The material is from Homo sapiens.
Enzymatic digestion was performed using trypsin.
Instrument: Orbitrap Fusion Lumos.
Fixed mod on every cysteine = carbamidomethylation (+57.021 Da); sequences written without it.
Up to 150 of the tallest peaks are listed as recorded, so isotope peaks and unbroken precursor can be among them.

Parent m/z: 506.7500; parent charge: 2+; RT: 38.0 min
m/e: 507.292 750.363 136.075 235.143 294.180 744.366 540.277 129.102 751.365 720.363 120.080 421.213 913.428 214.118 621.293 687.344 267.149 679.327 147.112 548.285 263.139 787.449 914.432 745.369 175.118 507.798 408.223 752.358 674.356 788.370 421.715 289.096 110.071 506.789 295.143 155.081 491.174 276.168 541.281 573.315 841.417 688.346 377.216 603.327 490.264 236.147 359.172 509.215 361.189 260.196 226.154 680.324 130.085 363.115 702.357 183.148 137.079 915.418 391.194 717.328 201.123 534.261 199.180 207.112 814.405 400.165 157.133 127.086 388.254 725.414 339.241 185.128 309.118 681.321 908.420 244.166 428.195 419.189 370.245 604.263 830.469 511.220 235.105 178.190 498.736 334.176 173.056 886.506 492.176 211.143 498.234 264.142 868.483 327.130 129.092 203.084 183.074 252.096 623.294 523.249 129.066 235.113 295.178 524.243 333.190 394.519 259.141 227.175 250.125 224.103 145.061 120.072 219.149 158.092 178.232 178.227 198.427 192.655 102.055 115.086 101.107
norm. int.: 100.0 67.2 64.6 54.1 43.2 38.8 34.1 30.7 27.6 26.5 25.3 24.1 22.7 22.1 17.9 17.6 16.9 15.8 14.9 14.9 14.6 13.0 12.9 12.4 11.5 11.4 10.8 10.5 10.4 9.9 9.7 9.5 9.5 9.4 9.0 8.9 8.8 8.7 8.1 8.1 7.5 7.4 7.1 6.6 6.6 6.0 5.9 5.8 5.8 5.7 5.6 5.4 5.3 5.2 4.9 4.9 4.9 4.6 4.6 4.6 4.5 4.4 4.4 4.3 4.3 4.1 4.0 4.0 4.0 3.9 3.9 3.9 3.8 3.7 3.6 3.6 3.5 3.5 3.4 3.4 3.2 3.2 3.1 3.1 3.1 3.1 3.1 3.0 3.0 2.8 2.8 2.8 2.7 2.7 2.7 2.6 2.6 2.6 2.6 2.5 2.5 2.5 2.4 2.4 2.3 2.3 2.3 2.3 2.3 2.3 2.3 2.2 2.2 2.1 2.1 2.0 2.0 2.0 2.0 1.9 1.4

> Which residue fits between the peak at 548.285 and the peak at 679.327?
Gap of 131.042 observed, consistent with residue mass 131.040 for methionine (M).

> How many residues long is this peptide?
Number of residues: 8.

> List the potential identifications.
VYAMCQIK
P(correct): 0.99

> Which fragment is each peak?
- immonium K, 101.107
- y(1)-H2O, 129.102
- y(1)-NH3, 130.085
- immonium Y, 136.075
- immonium Y M+1, 137.079
- y(1), 147.112
- a(2), 235.143
- a(2) M+1, 236.147
- y(2), 260.196
- b(2), 263.139
- b(2) M+1, 264.142
- b(3), 334.176
- internal-AMC, 363.115
- y(3)-H2O, 370.245
- y(3), 388.254
- internal-AMCQ, 491.174
- internal-AMCQ M+1, 492.176
- precursor-NH3²⁺, 498.234
- precursor-NH3²⁺ M+1, 498.736
- y(4), 548.285
- y(5), 679.327
- y(5) M+1, 680.324
- y(6), 750.363
- y(6) M+1, 751.365
- y(7), 913.428
- y(7) M+1, 914.432

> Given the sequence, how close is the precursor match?
From the calculated m/z, 506.7514, an error of -2.7 ppm follows.

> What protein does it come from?
Protein transport protein Sec24B (SEC24B, O95487), residues 1099 to 1106.

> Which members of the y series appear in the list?
y1, y2, y3, y4, y5, y6 and y7.